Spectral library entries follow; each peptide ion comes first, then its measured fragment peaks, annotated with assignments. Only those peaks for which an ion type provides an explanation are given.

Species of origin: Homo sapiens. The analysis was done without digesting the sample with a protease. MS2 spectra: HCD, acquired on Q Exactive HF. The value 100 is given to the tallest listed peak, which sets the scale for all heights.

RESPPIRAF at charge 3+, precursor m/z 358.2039
84.05 [11.7] [immonium E-H2O]
86.10 [32.5] [immonium L/I]
102.06 [3.3] [immonium E]
112.09 [6.4] [immonium R-NH3]
120.08 [5.7] [immonium F]
166.09 [2.3] [y1]
183.15 [5.3] [int PI-CO]
185.09 [2.1] [int SP]
189.09 [4.1] [int ES-CO]
211.14 [2.2] [int PI]
217.08 [2.7] [int ES]
270.19 [2.3] [int IR]
286.15 [15.8] [b2]
302.19 [3.9] [y5^2]
345.19 [30.0] [a3]
350.71 [3.0] [y6^2]
355.17 [14.1] [b3-H2O]
367.25 [5.1] [int PIR]
373.18 [100.0] [b3]
376.20 [4.6] [y3-NH3]
393.23 [10.3] [y3]
506.31 [24.2] [y4]
603.36 [65.8] [y5]
Confidence: 0.99